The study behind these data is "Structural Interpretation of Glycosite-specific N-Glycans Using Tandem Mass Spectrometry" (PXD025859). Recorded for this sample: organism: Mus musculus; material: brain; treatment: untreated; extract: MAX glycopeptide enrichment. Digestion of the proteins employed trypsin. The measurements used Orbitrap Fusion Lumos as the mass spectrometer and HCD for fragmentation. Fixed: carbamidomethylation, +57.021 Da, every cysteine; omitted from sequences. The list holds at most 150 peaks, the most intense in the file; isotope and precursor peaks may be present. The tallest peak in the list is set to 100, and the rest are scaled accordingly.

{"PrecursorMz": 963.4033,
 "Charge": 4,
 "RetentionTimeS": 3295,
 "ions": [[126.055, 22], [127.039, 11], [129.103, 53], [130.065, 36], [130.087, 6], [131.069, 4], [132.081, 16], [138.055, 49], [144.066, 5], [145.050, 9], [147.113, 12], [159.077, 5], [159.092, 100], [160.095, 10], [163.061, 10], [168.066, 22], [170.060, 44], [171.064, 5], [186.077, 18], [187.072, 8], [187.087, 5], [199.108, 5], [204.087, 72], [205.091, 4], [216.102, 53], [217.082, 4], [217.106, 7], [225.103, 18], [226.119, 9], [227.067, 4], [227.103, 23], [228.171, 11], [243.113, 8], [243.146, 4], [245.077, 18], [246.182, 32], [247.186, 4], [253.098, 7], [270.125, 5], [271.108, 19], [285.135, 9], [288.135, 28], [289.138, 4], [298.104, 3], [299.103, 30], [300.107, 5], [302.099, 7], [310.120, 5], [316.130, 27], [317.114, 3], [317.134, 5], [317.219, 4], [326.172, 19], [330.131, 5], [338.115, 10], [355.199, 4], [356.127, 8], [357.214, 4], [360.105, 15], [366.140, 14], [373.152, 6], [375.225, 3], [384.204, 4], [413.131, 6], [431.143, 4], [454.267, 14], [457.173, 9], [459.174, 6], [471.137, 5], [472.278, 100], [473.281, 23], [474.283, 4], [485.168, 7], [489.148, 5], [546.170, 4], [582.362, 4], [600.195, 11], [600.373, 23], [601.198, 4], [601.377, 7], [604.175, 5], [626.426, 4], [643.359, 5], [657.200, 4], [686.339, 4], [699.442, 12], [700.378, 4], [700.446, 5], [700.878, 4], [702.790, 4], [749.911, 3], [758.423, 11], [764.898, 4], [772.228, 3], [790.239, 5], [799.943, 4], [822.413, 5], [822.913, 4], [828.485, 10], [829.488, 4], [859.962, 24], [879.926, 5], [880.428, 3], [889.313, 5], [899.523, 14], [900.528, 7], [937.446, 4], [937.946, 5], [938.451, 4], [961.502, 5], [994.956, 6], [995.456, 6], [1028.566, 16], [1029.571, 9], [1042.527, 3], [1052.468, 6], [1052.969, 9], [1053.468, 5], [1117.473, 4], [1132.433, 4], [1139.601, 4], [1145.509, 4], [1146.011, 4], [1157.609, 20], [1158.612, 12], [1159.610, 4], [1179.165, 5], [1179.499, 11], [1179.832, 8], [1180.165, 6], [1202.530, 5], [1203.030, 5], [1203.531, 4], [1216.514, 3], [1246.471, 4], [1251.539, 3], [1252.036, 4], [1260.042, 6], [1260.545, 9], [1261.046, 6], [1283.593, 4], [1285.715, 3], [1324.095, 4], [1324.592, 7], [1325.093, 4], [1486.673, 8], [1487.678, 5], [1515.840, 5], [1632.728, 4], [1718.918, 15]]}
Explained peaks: 472.278: y4, 159.092: Imm-W, 129.103: y1-18, 246.182: y2, 288.135: a2, 316.130: b2, 473.281: y4 isotope, 600.373: y5, 1157.609: y10, 326.172: internal PEV, 1028.566: y9, 360.105: internal DED, 899.523: y8, 454.267: y4-18, 699.442: y6, 147.113: y1, 1158.612: y10 isotope, 1179.499: y30^3 isotope, 228.171: y2-18, 160.095: Imm-W isotope, 828.485: y7, 1052.969: y18^2 isotope, 1260.545: y21^2 isotope, 1029.571: y9 isotope, 1179.832: y30^3 2nd isotope, 601.377: y5 isotope, 1324.592: y22^2 isotope, 302.099: internal GED, 900.528: y8 isotope, 995.456: y17^2 isotope, 1052.468: y18^2, 130.087: y1-17, 459.174: internal DEDV, 373.152: b3, 994.956: y17^2, 1180.165: y30^3 3rd isotope, 1260.042: y21^2, 1261.046: y21^2 2nd isotope, 1203.030: y20^2 isotope, 937.946: y16^2 isotope, 1179.165: y30^3, 489.148: internal EDED, 317.134: b2 isotope, 1053.468: y18^2 2nd isotope, 1202.530: y20^2, 643.359: y11^2, 822.413: y14^2, 700.446: y6 isotope, 330.131: internal EEA, 879.926: y15^2, 431.143: internal EGED, 1159.610: y10 2nd isotope, 289.138: a2 isotope, 357.214: y3-18, 1324.095: y22^2, 700.378: y12^2, 1139.601: y10-18, 1146.011: y19^2 isotope, 938.451: y16^2 2nd isotope, 1325.093: y22^2 2nd isotope, 474.283: y4 2nd isotope, 822.913: y14^2 isotope, 1252.036: y21-17^2 isotope, 829.488: y7 isotope, 355.199: internal KPE, 764.898: y13^2, 582.362: y5-18, 247.186: y2 isotope, 937.446: y16^2, 700.878: y12^2 isotope, 1145.509: y19^2, 1203.531: y20^2 2nd isotope, 880.428: y15^2 isotope, 375.225: y3, 1285.715: y11, 1251.539: y21-17^2
Proposed peptide: WEGEDEDEDVKDNWDDDDDENKEEAEVKPEVK
Est. probability: 99%
PTMs: none | Chemical formula: C160H232N40O71 | Calculated mass: 3849.5773 Da | Intensity explained: 51% | Cleavages seen: 24 of 31 | Order taken from the database: W1-E2, E4-V10